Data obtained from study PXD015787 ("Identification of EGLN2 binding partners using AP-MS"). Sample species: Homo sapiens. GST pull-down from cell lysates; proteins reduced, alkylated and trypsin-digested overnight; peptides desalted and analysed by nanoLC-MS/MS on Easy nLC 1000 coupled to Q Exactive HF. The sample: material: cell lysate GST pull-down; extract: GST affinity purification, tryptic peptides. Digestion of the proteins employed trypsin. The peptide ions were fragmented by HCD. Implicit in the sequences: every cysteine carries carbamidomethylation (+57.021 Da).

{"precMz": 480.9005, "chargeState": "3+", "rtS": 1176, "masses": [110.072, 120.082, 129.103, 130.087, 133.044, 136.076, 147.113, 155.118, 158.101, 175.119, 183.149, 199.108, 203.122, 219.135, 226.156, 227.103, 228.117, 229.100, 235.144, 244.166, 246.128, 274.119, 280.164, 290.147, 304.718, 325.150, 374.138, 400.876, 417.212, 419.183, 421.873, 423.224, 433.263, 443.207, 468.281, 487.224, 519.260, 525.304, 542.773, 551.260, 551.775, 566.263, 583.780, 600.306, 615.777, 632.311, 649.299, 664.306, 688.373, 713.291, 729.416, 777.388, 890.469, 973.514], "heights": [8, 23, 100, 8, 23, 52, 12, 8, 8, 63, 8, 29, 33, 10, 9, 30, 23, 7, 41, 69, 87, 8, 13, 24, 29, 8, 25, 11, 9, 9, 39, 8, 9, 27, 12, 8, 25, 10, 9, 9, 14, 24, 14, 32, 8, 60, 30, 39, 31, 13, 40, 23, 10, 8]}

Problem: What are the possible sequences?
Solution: LPEM(+15.99)LKM(+15.99)FEDR, 99%

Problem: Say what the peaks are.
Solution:
| m/z | ion |
|---|---|
| 120.082 | F immonium |
| 175.119 | y(1) |
| 183.149 | a(2) |
| 290.147 | y(2) |
| 374.138 | PEM(+15.99) internal |
| 419.183 | y(3) |
| 423.224 | b(4)-CH4SO |
| 443.207 | y(10)^3 |
| 487.224 | b(4) |
| 519.260 | y(8)-CH4SO^2 |
| 551.260 | y(8)^2 |
| 566.263 | y(4) |
| 583.780 | y(9)-CH4SO^2 |
| 600.306 | b(5) |
| 615.777 | y(9)^2 |
| 649.299 | y(5)-CH4SO |
| 664.306 | y(10)^2 |
| 713.291 | y(5) |
| 777.388 | y(6)-CH4SO |
| 890.469 | y(7)-CH4SO |